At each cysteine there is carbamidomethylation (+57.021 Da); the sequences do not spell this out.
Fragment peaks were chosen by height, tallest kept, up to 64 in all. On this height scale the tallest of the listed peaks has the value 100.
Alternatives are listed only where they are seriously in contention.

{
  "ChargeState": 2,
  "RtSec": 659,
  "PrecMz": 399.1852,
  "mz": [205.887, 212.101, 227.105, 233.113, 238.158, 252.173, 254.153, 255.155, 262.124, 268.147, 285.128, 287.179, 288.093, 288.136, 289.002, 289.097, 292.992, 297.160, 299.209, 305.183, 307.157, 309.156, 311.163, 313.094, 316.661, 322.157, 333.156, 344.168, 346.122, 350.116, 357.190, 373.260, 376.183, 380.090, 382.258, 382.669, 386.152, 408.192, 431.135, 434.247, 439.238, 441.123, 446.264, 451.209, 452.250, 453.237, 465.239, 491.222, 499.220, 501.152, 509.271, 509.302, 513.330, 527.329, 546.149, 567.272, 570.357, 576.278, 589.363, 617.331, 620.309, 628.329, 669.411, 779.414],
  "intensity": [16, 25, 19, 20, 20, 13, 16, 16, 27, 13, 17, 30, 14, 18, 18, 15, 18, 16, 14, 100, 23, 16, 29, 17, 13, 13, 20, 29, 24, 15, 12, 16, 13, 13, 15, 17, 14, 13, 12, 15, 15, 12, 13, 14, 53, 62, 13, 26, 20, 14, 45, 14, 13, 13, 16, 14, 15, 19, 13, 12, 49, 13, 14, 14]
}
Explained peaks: 305.183 -> y3 +TGK, 452.250 -> y4 +F, 509.271 -> y5 +G, 289.097 -> b2 +CQ, 346.122 -> b3 +G, 434.247 -> y4-H2O, 620.309 -> y6-NH3, 333.156 -> internal QGF
Likeliest peptide: CQGFTGK (confidence 0.75)

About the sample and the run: Digested with trypsin. Which instrument? timsTOF Pro.